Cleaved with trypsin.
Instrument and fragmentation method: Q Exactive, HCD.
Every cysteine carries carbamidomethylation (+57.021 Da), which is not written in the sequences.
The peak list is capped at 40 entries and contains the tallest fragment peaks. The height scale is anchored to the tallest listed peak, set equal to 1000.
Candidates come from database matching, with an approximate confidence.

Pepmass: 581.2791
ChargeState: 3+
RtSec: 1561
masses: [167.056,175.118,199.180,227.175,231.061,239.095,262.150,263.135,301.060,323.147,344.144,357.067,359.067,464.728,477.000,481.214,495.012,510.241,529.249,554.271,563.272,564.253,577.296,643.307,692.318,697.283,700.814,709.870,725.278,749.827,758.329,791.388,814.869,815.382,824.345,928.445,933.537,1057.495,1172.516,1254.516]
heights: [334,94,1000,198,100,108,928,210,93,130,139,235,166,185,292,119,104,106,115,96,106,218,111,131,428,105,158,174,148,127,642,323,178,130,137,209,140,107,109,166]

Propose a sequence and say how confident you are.
LIDDLDEHVDVTDSR
Match probability: 99%
Runners-up: none in contention

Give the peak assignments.
199.180: a2; 262.150: y2; 758.329: y13^2; 692.318: y6; 791.388: y7; 928.445: y8; 227.175: b2; 464.728: y8^2; 814.869: y14^2; 700.814: y12^2; 344.144: IDD internal; 643.307: y11^2; 749.827: y13-NH3^2; 529.249: y9^2; 577.296: y5; 1172.516: y10; 1057.495: y9; 231.061: DD internal; 175.118: y1

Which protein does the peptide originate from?
Syntaxin-51-like isoform X1 (LOC104216719, A0A1U7VJM8, Nicotiana sylvestris), residues 191 to 205; number of other genes with the same peptide: 2.

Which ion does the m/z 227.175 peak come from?
The peak at m/z 227.175 comes from b2, that is, the first 2 residues (LI), charge 1+.

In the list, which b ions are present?
b2.

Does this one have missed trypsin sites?
It has none.